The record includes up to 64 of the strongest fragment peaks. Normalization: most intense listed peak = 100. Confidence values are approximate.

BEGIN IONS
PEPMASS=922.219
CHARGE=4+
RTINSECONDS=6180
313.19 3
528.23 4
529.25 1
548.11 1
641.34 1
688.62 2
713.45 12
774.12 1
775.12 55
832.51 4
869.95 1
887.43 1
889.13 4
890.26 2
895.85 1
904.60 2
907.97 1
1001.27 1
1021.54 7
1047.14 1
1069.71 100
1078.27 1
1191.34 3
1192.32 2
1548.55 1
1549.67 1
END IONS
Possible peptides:
1. [Acetyl]-MFGGLSSWLGLK[TMT6plex]PPEGAAAEGEEPPSRDGDK[TMT6plex]	possible, 60%
2. something unlisted	possible, 40%
Measured neutral mass: 3684.847 Da
Peak labels:
y19(3+): 713.45
b12(2+): 775.12
y20(3+): 832.51
y19(2+): 1069.71
b10: 1078.27
b11: 1191.34
b11 iso1: 1192.32

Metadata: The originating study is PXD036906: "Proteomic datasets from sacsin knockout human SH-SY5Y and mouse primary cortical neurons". Organism: Mus musculus. The peptides come from proteins digested with trypsin. Fragmented by CID. MS2 resolution: low (0.5 m/z tolerance).